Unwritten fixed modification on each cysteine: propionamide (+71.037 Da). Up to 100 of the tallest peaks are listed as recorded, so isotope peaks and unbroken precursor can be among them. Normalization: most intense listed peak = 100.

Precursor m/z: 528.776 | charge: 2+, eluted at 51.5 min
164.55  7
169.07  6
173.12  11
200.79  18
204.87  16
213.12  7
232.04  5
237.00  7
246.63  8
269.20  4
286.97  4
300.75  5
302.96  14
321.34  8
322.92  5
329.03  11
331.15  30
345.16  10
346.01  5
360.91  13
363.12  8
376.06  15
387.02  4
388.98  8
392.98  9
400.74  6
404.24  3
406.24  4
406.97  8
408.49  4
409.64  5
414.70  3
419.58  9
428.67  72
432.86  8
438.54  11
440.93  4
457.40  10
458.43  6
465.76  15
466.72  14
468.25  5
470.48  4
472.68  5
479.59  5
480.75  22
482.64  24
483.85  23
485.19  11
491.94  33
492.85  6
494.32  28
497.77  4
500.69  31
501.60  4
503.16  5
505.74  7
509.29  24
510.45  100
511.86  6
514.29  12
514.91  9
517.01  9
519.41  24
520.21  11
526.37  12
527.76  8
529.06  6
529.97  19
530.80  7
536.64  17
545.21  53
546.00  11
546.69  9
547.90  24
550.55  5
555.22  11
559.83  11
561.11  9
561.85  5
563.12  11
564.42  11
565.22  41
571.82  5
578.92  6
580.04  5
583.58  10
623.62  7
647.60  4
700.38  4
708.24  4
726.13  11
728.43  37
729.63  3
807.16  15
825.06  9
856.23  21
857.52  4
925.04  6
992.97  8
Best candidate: SLQYAYVGR
Assignment confidence: 99%
Also possible: none close
Calculated monoisotopic mass: 1055.5400 Da; Matched intensity: 31%; Cleavages seen: 7 of 8; From protein: Large ribosomal subunit protein bL20 (rplT, A0ABQ0EAR8); Precursor neutral mass: 1055.537 Da
Peaks accounted for: 428.67 = y7++ | 545.21 = b5-H2O | 565.22 = y5 | 728.43 = y6 | 491.94 = b4 | 331.15 = y3 | 494.32 = y4 | 856.23 = y7 | 563.12 = b5 | 485.19 = y8++ | 329.03 = b3 | 173.12 = a2 | 726.13 = b6 | 492.85 = b4 M+1 | 232.04 = y2 | 708.24 = b6-H2O

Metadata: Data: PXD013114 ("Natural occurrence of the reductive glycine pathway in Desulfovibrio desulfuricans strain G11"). The biological material was derived from Desulfovibrio falkowii. Sample conditions: strain: G11 (DSM 7057); material: cells; medium: heterotrophic (acetate/H2/CO2/sulphate); time: late exponential phase. Digest: trypsin. Instrument used: LTQ Orbitrap. Fragmentation used: CID. Low-resolution MS/MS; allow 0.5 m/z on fragment masses.